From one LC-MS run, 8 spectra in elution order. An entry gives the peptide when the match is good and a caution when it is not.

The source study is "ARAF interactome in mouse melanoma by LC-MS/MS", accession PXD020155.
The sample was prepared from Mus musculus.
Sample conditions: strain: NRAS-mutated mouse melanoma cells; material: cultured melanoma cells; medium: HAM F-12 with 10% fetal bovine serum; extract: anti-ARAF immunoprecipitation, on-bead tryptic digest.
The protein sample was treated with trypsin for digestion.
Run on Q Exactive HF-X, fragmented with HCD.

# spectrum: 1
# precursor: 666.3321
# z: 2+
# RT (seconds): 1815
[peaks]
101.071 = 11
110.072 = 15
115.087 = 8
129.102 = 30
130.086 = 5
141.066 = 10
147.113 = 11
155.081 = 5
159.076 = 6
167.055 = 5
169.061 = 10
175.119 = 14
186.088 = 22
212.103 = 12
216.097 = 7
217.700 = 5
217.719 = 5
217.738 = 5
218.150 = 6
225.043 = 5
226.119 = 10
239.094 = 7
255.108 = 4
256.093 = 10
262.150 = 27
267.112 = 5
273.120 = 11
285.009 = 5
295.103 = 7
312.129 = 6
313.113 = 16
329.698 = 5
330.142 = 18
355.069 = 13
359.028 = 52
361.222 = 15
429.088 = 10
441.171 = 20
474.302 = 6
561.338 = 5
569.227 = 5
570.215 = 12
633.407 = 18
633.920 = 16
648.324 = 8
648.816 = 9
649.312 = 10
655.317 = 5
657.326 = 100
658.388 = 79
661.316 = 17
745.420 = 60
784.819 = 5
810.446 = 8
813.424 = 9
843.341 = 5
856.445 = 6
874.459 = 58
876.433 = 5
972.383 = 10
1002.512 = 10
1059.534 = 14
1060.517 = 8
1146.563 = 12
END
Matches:
  QGSGQESPSLVSR (0.75)
  something else (0.25)
Annotated peaks: 657.326 (prec-H2O++); 658.388 (y6); 745.420 (y7); 874.459 (y8); 262.150 (y2); 186.088 (b2); 441.171 (b5-NH3); 330.142 (b4); 313.113 (b4-NH3); 361.222 (y3); 175.119 (y1); 1059.534 (y10); 1146.563 (y11); 570.215 (b6-NH3); 273.120 (b3); 101.071 (a1); 1002.512 (y9); 169.061 (b2-NH3); 256.093 (b3-NH3); 856.445 (y8-H2O); 312.129 (b4-H2O); 474.302 (y4); 329.698 (y6++); 569.227 (b6-H2O); 561.338 (y5); 255.108 (b3-H2O)

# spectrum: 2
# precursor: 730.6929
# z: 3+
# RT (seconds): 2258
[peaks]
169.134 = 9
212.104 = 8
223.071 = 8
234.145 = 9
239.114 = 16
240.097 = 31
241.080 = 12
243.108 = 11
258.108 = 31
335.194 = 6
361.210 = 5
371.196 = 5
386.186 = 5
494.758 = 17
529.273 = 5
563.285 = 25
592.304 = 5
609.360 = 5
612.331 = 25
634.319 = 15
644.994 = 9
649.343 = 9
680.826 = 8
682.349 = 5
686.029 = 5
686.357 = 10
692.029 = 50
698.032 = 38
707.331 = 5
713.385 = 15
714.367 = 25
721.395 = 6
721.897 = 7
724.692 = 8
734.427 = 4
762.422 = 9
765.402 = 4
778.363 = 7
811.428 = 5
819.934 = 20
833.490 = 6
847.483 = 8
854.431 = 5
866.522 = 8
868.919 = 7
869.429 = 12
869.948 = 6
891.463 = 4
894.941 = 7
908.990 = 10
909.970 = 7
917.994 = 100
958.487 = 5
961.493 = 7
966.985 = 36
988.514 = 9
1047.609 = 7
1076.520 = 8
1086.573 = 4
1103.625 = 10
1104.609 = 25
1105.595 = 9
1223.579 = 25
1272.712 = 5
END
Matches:
  EQPVPRASAVS(ph)PEKAPMTSK (0.85)
  EQPVPRAS(ph)AVSPEKAPMTSK (0.05)
These differ only in where the modification sits.
Calculated mass: 2189.0552 Da
Annotated peaks under the best match: 917.994 (y18-H3PO4++); 698.032 (prec-H3PO4+++); 966.985 (y18++); 258.108 (b2); 240.097 (b2-H2O); 563.285 (y5); 819.934 (y16-H3PO4++); 494.758 (y9++); 634.319 (y6); 241.080 (b2-NH3); 869.429 (y16++ isotope); 234.145 (y2); 644.994 (y18+++); 762.422 (y7); 988.514 (y9); 724.692 (prec-H2O+++); 868.919 (y16++); 335.194 (y3); 958.487 (y18-NH3++); 529.273 (y10-H3PO4++); 891.463 (y8); 765.402 (b15-H3PO4++)

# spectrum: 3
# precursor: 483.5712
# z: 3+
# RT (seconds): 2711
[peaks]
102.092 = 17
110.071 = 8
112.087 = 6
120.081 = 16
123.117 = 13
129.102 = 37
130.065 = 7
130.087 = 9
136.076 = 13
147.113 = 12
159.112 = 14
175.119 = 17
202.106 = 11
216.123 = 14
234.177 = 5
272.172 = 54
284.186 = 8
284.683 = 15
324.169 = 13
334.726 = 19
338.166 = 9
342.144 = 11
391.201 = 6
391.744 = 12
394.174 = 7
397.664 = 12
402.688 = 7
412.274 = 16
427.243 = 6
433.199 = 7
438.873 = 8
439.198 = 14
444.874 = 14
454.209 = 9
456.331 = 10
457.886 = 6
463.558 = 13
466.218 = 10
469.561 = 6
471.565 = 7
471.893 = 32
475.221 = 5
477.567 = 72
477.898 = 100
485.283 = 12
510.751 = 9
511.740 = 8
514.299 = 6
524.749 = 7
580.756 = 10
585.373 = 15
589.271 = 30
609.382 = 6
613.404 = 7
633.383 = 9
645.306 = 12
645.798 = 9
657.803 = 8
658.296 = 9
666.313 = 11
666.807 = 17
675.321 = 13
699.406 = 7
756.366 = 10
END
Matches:
  VNGRPLEMIEPR + a calcium ion in place of two protons (+37.947 Da) (site open) (0.90)
Annotated peaks: 477.898 (prec-NH3+++); 477.567 (prec-H2O+++); 272.172 (y2); 589.271 (b10++); 666.807 (y11-NH3++); 175.119 (y1); 675.321 (y11++); 397.664 (y6-H2O++); 666.313 (y11-H2O++); 580.756 (b10-NH3++); 454.209 (y7-H2O++); 511.740 (y8++); 524.749 (b9++); 402.688 (b7++); 394.174 (b7-NH3++); 112.087 (Imm-R-NH3); 427.243 (b4); 514.299 (y4)

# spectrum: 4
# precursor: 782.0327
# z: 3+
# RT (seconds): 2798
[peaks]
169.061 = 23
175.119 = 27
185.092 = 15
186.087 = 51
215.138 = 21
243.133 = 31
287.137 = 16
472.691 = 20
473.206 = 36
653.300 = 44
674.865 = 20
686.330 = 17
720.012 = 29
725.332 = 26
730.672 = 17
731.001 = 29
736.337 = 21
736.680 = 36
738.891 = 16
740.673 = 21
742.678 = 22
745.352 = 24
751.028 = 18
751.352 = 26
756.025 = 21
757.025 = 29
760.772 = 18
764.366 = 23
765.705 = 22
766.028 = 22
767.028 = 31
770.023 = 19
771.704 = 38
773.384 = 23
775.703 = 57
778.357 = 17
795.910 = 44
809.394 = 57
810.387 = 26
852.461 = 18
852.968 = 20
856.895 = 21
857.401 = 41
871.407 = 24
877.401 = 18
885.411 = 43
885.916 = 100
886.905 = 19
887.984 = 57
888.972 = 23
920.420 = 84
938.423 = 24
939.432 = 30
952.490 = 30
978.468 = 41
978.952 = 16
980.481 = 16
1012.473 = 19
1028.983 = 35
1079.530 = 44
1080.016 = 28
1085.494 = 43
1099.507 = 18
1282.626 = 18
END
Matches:
  GQTTGKGPPQSPVFEGVYNNSR with an aluminium ion in place of three protons (+23.958 Da); the site is not settled (0.40)
  something else (0.60)
Annotated peaks: 809.394 (y7); 186.087 (b2); 653.300 (y5); 1085.494 (b21++); 473.206 (y4-NH3); 952.490 (b10); 1080.016 (y20++); 175.119 (y1); 169.061 (b2-NH3); 472.691 (y8-H2O++); 877.401 (y16-H2O++); 978.952 (y18++); 287.137 (b3)

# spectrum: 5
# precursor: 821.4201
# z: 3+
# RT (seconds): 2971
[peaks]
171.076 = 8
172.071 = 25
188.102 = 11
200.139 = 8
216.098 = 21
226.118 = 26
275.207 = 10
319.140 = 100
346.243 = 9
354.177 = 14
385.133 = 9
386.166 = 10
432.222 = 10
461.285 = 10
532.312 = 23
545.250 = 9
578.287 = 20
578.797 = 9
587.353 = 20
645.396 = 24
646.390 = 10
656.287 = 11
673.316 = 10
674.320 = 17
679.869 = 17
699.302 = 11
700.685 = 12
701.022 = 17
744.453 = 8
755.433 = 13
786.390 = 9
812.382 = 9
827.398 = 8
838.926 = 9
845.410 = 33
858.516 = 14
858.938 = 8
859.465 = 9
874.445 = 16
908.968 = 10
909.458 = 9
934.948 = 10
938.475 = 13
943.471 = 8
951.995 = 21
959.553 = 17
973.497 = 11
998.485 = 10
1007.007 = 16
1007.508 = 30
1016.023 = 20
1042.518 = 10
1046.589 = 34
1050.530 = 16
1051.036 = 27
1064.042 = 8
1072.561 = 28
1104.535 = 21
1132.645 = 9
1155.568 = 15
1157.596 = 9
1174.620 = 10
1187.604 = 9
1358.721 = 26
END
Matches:
  NGFIQSVKDDPSQSTNVLGEAKK (0.75)
  something else (0.25)
Annotated peaks: 319.140 (b3); 1046.589 (y10); 1007.508 (y19-NH3++); 1072.561 (y20++); 1358.721 (y13); 172.071 (b2); 645.396 (y6); 532.312 (y5); 216.098 (internal-QS); 951.995 (y18++); 1104.535 (b10); 1016.023 (y19++); 679.869 (y13++); 959.553 (y9); 1007.007 (y19-H2O++); 858.516 (y8); 188.102 (internal-QS-CO); 432.222 (b4); 1174.620 (y11); 275.207 (y2); 786.390 (y15-NH3++); 346.243 (y3); 1157.596 (y11-NH3); 943.471 (y18-NH3++); 200.139 (internal-AK); 858.938 (y16++); 744.453 (y7); 1064.042 (y20-NH3++)

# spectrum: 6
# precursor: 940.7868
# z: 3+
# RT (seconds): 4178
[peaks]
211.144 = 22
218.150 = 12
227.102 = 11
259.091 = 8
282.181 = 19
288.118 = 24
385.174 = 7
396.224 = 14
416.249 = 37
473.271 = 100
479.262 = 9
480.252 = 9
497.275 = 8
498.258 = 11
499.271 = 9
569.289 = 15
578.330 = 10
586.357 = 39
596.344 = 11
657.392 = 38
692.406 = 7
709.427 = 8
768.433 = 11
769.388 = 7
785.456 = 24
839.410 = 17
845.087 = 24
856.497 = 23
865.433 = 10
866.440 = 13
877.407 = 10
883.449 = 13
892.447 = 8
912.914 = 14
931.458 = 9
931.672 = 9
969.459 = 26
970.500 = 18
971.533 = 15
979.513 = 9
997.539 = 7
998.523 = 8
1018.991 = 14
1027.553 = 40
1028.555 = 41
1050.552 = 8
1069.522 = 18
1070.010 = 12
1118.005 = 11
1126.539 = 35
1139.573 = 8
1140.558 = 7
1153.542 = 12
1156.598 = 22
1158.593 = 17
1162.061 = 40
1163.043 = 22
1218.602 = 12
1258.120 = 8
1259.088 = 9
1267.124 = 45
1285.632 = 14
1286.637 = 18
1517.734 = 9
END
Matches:
  SAEPLANTVLASETEEEGNAQALGPTAK and a sodium ion in place of a proton (+21.982 Da), position not fixed by the fragments (0.90)
Annotated peaks: 473.271 (y5); 1267.124 (y25++); 1028.555 (y11 isotope); 1027.553 (y11); 1162.061 (y23++); 586.357 (y6); 657.392 (y7); 416.249 (y4); 1126.539 (y22++); 969.459 (y19++); 288.118 (b3); 845.087 (y25+++); 785.456 (y8); 856.497 (y9); 211.144 (internal-PL); 1156.598 (y12); 282.181 (internal-PLA); 1286.637 (y13 isotope); 1069.522 (y21++); 569.289 (b6); 396.224 (internal-PLAN); 912.914 (y18++); 1018.991 (y20++); 1285.632 (y13); 883.449 (b9); 866.440 (b9-NH3); 1218.602 (y24++); 218.150 (y2); 1153.542 (y23-NH3++); 498.258 (b5); 227.102 (internal-EP); 768.433 (y8-NH3); 1118.005 (y22-NH3++); 596.344 (internal-PLANTV); 865.433 (b9-H2O); 877.407 (y17++); 1517.734 (b15-H2O); 480.252 (b5-H2O); 979.513 (b10-NH3); 1050.552 (b11-NH3); 1258.120 (y25-H2O++); 259.091 (internal-EE); 1139.573 (y12-NH3); 497.275 (internal-PLANT); 385.174 (b4)

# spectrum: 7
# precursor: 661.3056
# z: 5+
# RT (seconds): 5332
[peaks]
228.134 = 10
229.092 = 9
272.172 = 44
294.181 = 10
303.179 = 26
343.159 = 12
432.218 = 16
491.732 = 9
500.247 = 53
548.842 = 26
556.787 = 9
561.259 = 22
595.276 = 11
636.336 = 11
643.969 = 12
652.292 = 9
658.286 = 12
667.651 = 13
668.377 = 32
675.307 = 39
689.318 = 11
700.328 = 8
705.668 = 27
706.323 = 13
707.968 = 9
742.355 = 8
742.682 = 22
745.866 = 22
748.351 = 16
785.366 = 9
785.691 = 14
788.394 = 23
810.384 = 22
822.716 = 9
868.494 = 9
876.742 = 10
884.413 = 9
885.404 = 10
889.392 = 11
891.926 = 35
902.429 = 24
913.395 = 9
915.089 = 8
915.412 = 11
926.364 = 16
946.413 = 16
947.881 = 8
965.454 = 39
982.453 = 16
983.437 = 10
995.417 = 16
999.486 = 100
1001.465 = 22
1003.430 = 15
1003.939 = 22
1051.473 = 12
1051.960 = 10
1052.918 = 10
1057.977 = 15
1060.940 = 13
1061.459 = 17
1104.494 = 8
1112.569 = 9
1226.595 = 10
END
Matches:
  ADNNFNKEQQNAFYEILN(deam)M(ox)PNLNEEQR via the M+2 peak (0.60)
  ADNNFNKEQQN(deam)AFYEILNM(ox)PNLNEEQR via the M+2 peak (0.15)
  ADNNFNKEQQNAFYEILNM(ox)PNLNEEQR via the M+3 peak (0.10)
  something else (0.15)
The 1 Da shift has two readings: isotope or deamidation.
Annotated peaks under the best match: 999.486 (y8); 500.247 (y8++); 675.307 (y5); 303.179 (y2); 902.429 (y7); 788.394 (y6); 561.259 (y4); 1061.459 (b9); 982.453 (y8-NH3); 432.218 (y3); 658.286 (y5-NH3); 595.276 (b10++); 915.412 (b8-H2O); 885.404 (y7-NH3); 884.413 (y7-H2O); 491.732 (y8-NH3++); 652.292 (b11++)

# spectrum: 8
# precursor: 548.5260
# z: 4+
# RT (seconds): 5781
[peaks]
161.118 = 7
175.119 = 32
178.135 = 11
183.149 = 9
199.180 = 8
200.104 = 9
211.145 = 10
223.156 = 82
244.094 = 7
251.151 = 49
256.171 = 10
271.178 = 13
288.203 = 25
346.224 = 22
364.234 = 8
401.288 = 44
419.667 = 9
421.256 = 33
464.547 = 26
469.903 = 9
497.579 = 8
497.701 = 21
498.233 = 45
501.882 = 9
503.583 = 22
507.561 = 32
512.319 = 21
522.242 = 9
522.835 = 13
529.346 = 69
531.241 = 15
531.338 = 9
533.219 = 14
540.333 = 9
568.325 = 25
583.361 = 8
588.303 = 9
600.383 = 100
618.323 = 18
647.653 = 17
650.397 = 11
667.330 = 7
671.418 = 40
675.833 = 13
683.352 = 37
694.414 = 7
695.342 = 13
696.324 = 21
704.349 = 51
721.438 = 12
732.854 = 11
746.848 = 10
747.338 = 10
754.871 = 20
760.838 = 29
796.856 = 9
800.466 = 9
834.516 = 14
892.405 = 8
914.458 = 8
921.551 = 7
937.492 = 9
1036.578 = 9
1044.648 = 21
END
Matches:
  HILGFDTGDAVLNEAAQILR plus a calcium ion in place of two protons (+37.947 Da), site not determined (0.90)
Annotated peaks: 600.383 (y5); 223.156 (a2); 529.346 (y4); 704.349 (y13++); 251.151 (b2); 401.288 (y3); 671.418 (y6); 683.352 (b6); 421.256 (b4); 175.119 (y1); 760.838 (b14++); 568.325 (b5); 288.203 (y2); 346.224 (b3-H2O); 512.319 (y4-NH3); 696.324 (b13++); 497.701 (b9++); 754.871 (y14++); 533.219 (b10++); 675.833 (y12++); 695.342 (y13-H2O++); 271.178 (y2-NH3); 540.333 (a5); 200.104 (internal-AQ); 800.466 (y7); 583.361 (y5-NH3); 364.234 (b3); 667.330 (y12-NH3++); 244.094 (internal-NE)